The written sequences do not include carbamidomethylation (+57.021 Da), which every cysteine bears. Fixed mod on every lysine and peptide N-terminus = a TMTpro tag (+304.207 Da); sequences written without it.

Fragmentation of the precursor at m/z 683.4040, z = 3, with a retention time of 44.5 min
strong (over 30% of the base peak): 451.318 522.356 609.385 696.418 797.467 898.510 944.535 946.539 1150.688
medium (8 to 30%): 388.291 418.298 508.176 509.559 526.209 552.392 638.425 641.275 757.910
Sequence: LFARSTAVTTSSAK [99%]
PTMs: only the fixed ones | Chemical formula: C78[13C]14H156N20[15N]4O27 | Mass error: -1.0 ppm | Source protein: RNA-binding protein Raly (RALY, Q9UKM9) | Residues: 166-179 | Protein's organism: Homo sapiens | Residues the ladder does not order: F2-V8
Ions assigned: 418.298 -> b1, 451.318 -> y1, 522.356 -> y2, 609.385 -> y3, 696.418 -> y4, 797.467 -> y5, 898.510 -> y6, 1150.688 -> b8

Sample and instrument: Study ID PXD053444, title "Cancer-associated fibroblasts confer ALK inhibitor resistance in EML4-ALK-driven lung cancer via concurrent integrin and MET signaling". Organism: Homo sapiens. Experimental condition: run type: fraction series; extract: whole proteome (no phospho-enrichment); tmt channels: vehicle (DMSO) or ALK inhibitor (AL1), monoculture or coculture with fibroblasts, 4 replicates each; fraction: 04. Digestion of the proteins employed trypsin. Instrument = Q Exactive.